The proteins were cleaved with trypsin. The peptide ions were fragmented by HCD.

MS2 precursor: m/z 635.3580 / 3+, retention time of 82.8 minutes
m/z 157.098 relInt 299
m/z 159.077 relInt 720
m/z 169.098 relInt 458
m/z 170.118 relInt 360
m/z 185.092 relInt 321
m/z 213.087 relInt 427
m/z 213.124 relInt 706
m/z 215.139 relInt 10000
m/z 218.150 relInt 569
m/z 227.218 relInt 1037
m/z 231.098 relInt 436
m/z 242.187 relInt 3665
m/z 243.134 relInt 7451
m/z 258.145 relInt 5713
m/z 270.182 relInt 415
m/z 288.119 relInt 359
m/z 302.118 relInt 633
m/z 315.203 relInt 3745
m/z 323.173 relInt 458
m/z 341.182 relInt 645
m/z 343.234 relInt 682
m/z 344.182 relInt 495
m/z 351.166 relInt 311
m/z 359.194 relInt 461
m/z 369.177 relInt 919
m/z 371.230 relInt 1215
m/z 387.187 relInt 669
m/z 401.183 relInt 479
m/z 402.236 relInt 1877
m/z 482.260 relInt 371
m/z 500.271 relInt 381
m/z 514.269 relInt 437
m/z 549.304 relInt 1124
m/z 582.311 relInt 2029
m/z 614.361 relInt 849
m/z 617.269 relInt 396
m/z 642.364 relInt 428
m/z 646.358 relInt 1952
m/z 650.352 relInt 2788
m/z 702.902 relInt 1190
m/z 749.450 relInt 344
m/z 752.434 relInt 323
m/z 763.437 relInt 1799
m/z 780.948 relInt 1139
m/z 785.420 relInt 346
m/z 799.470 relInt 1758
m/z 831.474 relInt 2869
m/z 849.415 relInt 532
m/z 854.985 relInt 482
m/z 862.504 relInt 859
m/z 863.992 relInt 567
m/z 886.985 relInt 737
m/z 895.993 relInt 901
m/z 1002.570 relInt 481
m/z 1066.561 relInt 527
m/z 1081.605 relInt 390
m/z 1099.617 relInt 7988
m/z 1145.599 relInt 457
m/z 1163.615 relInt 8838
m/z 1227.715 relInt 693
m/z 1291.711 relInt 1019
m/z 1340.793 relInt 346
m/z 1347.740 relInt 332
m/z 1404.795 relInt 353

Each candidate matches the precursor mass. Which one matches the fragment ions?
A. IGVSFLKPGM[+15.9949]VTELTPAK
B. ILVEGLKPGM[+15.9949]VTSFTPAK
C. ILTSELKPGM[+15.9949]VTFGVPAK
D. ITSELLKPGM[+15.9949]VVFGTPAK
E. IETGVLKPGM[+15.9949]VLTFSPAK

Best fit: E
How many b and y ions match? 4 for A, 4 for B, 3 for C, 4 for D and 22 for E.

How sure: 99%
Ion assignments:
* 218.15 = y2
* 315.20 = y3
* 402.24 = y4
* 549.30 = y5
* 650.35 = y6
* 763.44 = y7
* 862.50 = y8
* 1066.56 = y10
* 1163.62 = y11
* 582.31 = y11++
* 1291.71 = y12
* 646.36 = y12++
* 1404.80 = y13
* 702.90 = y13++
* 752.43 = y14++
* 780.95 = y15++
* 831.47 = y16++
* 895.99 = y17++
* 243.13 = b2
* 344.18 = b3
* 500.27 = b5
* 371.23 = b7++
* 1002.57 = y10-CH4SO
* 1099.62 = y11-CH4SO
* 1145.60 = y11-H2O
* 1227.72 = y12-CH4SO
* 614.36 = y12-CH4SO++
* 1340.79 = y13-CH4SO
* 799.47 = y16-CH4SO++
* 863.99 = y17-CH4SO++
* 886.99 = y17-H2O++
* 482.26 = b5-H2O
* 215.14 = a2
* 157.10 = internal-GV
* 159.08 = internal-TG
* 169.10 = internal-PA
* 185.09 = internal-SP
* 213.09 = internal-ET-H2O
* 231.10 = internal-ET
* 242.19 = internal-LK
* 258.15 = internal-TGV
* 270.18 = internal-GVL
* 288.12 = internal-ETG
* 302.12 = internal-PGM[+15.9949]
* 387.19 = internal-ETGV
* 401.18 = internal-PGM[+15.9949]V
* 514.27 = internal-PGM[+15.9949]VL